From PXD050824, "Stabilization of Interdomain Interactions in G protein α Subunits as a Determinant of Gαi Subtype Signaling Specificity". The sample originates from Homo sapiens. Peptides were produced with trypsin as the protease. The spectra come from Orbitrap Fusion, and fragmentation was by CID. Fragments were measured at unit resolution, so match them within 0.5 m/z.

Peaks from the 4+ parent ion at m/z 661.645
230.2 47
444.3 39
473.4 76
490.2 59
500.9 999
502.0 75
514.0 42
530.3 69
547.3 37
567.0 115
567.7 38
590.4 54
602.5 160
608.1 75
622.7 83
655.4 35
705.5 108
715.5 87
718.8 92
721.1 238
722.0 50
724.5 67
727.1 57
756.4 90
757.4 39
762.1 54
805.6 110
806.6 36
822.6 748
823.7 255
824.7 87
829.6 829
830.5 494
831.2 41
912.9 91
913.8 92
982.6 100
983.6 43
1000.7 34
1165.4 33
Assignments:
- y4^2, 444.3
- y2, 473.4
- b2, 490.2
- y5^2, 500.9
- y3, 530.3
- b3, 547.3
- b6^2, 567.0
- b7^2, 602.5
- y7^2, 608.1
- b13^3, 705.5
- b9^2, 715.5
- y9^2, 721.1
- y15^3, 762.1
- b11^2, 822.6
- y5-H2O or y12-H2O^2, 982.6
- y5, 1000.7
Candidate: (tmt)-MEGDLK(tmt)APEVDIK(tmt)GPK(tmt)
Estimated confidence: secure, 99%
PTMs: a TMT 6/10/11-plex tag on the N-terminus, a TMT 6/10/11-plex tag on K6, a TMT 6/10/11-plex tag on K13 and a TMT 6/10/11-plex tag on K16
Formula: C107[13C]16H207N23[15N]4O33S
Share of listed intensity explained: 51%
Bonds covered: 10 of 15
Precursor neutral mass: 2642.551 Da
Residues whose order the peaks leave open: D4-K6, P8-E9, V10-D11, P15-K16